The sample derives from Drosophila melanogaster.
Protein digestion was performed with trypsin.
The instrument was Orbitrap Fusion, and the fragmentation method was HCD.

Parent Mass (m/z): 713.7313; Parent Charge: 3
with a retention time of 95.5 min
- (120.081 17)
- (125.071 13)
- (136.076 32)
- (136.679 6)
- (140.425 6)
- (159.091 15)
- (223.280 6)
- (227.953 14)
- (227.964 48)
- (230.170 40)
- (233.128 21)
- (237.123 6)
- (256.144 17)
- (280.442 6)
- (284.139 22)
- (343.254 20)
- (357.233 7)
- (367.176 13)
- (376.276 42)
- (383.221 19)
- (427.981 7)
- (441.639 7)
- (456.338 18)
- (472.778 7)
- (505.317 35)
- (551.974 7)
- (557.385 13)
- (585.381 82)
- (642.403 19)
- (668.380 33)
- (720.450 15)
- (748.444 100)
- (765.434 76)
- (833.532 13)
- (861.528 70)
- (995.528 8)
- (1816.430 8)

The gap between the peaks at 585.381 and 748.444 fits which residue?
The step is 163.063; tyrosine (Y) has residue mass 163.063 and matches it.

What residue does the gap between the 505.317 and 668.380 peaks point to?
Peak-to-peak difference 163.063; matches tyrosine (Y), residue mass 163.063.

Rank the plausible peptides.
- [TMT6plex]-LIEYLPWTEPYEK[TMT6plex]: 0.99

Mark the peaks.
[(136.076, "imm Y"), (159.091, "imm W"), (230.170, "tag ion"), (256.144, "internal PW-CO"), (284.139, "internal PW"), (343.254, "b1"), (376.276, "y1"), (383.221, "y4 2+"), (456.338, "b2"), (505.317, "y2"), (557.385, "a3"), (585.381, "b3"), (668.380, "y3"), (720.450, "a4"), (748.444, "b4"), (765.434, "y4"), (833.532, "a5"), (861.528, "b5"), (995.528, "y6")]

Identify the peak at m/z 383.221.
Peak m/z 383.221 -> y4 2+: the last 4 residues (PYEK), charge 2+.

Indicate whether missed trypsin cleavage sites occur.
None were missed.

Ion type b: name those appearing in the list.
b1, b2, b3, b4 and b5.

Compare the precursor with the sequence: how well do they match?
Theory gives m/z 713.7308; the error is then +0.7 ppm.